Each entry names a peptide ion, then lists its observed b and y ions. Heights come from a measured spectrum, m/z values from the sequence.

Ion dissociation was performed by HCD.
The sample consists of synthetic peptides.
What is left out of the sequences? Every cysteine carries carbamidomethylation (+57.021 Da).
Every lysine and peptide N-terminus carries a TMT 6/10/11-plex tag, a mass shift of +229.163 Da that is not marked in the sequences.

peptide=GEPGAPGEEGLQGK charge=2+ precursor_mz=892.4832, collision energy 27
- 287.192 -- 60 <b1>
- 376.276 -- 80 <y1>
- 416.234 -- 1000 <b2>
- 433.297 -- 200 <y2>
- 513.287 -- 30 <b3>
- 561.356 -- 110 <y3>
- 570.308 -- 80 <b4>
- 572.314 -- 90 <y9++>
- 607.833 -- 10 <y10++>
- 641.346 -- 420 <b5>
- 674.440 -- 20 <y4>
- 684.870 -- 210 <y12++>
- 731.461 -- 120 <y5>
- 795.420 -- 10 <b7>
- 860.504 -- 60 <y6>
- 924.462 -- 40 <b8>
- 989.547 -- 10 <y7>
- 1046.568 -- 10 <y8>
- 1053.505 -- 30 <b9>
- 1143.621 -- 150 <y9>
- 1214.658 -- 10 <y10>
- 1223.611 -- 10 <b11>
- 1351.669 -- 10 <b12>
- 1368.732 -- 70 <y12>

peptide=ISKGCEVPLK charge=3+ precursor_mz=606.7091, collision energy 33
- 293.710 -- 90 <y3++>
- 343.254 -- 110 <b1>
- 376.276 -- 170 <y1>
- 394.276 -- 60 <b3++>
- 422.786 -- 30 <b4++>
- 430.286 -- 40 <b2>
- 489.360 -- 50 <y2>
- 502.802 -- 70 <b5++>
- 567.323 -- 840 <b6++>
- 586.413 -- 770 <y3>
- 616.857 -- 1000 <b7++>
- 665.384 -- 20 <b8++>
- 685.481 -- 120 <y4>
- 694.920 -- 30 <y8++>
- 721.926 -- 50 <b9++>
- 738.436 -- 230 <y9++>
- 814.524 -- 20 <y5>
- 1031.576 -- 20 <y7>
- 1133.639 -- 20 <b6>
- 1232.707 -- 40 <b7>

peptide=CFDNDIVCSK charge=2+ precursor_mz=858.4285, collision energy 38
- 376.276 -- 250 <y1>
- 390.201 -- 440 <b1>
- 463.308 -- 250 <y2>
- 537.269 -- 100 <b2>
- 623.338 -- 420 <y3>
- 652.296 -- 500 <b3>
- 722.407 -- 260 <y4>
- 766.339 -- 100 <b4>
- 835.491 -- 190 <y5>
- 881.366 -- 1000 <b5>
- 950.518 -- 90 <y6>
- 994.450 -- 250 <b6>
- 1064.561 -- 100 <y7>
- 1093.519 -- 110 <b7>
- 1179.588 -- 30 <y8>
- 1253.549 -- 30 <b8>
- 1326.656 -- 40 <y9>